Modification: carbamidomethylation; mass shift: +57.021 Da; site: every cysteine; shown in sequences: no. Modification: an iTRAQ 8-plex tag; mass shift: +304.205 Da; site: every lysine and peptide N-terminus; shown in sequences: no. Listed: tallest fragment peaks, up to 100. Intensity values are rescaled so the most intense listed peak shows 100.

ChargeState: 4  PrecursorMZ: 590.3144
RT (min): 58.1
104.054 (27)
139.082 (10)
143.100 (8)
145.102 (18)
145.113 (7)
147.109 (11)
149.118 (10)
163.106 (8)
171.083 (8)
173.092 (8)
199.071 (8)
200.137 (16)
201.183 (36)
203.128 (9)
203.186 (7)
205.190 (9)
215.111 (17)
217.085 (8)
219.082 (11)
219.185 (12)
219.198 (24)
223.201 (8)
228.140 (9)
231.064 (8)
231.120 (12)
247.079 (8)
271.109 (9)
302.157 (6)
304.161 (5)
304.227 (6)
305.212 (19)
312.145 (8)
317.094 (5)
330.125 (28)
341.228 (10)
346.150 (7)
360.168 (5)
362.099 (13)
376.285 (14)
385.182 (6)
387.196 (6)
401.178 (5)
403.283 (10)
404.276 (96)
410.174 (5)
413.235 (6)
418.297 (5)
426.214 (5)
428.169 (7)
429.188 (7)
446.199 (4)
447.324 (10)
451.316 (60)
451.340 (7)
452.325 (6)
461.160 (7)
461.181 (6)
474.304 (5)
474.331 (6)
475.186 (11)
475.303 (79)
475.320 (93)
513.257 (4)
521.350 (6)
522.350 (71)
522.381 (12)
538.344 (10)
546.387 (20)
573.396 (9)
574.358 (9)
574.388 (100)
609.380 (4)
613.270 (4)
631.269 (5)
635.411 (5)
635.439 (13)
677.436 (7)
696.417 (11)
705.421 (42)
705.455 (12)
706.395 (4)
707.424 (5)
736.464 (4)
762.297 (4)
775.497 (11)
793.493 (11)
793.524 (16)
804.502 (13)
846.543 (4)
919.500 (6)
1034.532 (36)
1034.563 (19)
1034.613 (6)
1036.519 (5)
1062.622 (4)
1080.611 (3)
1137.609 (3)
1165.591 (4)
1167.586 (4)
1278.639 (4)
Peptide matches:
1. VAVMVDDMIDTAGTIAK: 99%
Elemental formula: C88[13C]14H176N24[15N]2O32S2 | Calculated monoisotopic mass: 2357.2796 Da | Mass error: -21.6 ppm | Matched intensity: 49% | Bond coverage: 12 of 16 | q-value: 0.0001 | Measured neutral mass: 2357.228 Da
Fragment ions:
- b3, 574.388
- b1, 404.276
- b2, 475.320
- y2, 522.350
- y1, 451.316
- b4, 705.421
- immonium M, 104.054
- a3, 546.387
- b7, 1034.563
- cleaved tag, 305.212
- y5, 793.524
- a1, 376.285
- y3, 635.439
- DDM internal, 362.099
- b5, 804.502
- DDMI internal, 475.186
- y5-18, 775.497
- a2, 447.324
- DD internal, 231.064
- TA internal, 173.092
- a4, 677.436
- y7-18^2, 474.304
- y8-18, 1062.622
- y6-18, 846.543
- b8, 1165.591
- y8, 1080.611

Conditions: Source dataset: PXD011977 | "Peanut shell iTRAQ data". Taxon: Arachis hypogaea. Recorded for this sample: run type: fraction series; material: shell; extract: high-pH reversed-phase peptide fraction; itraq channels: mixed treatment conditions. Protease used: trypsin. Note that the instrument was TripleTOF 5600.